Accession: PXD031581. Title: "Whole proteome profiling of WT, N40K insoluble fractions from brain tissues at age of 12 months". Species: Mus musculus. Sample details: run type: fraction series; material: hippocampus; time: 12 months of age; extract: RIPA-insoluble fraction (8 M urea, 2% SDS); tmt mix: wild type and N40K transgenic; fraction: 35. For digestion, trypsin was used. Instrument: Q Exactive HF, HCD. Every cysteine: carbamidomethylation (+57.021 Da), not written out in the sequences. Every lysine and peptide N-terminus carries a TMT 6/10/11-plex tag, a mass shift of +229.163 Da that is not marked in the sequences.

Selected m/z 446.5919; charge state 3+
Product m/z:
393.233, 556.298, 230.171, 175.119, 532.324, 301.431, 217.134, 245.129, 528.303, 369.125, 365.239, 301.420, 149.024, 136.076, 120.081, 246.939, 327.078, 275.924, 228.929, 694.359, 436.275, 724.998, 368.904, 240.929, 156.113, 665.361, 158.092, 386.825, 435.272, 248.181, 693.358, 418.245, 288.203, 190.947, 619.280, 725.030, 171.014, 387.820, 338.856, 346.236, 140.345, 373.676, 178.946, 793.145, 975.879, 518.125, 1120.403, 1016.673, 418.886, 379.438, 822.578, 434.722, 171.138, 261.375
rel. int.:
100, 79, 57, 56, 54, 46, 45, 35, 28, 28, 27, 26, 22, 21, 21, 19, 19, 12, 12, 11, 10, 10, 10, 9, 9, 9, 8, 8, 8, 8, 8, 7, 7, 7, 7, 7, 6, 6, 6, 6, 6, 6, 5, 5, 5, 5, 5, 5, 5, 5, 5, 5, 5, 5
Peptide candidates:
  YYHLPFLR (99%)
Calculated monoisotopic mass: 1336.7495 Da; Mass error: +3.3 ppm; Explained intensity: 60%; Taxon: Mus musculus; Precursor neutral mass: 1336.754 Da
Peak assignments:
- F immonium, 120.081
- Y immonium, 136.076
- y1-NH3, 158.092
- y1, 175.119
- int(PF-CO), 217.134
- cleaved tag, 230.171
- int(PF), 245.129
- y2, 288.203
- a1, 365.239
- b1, 393.233
- y3-NH3, 418.245
- y3, 435.272
- a2, 528.303
- y4, 532.324
- b2, 556.298
- a3, 665.361
- b3, 693.358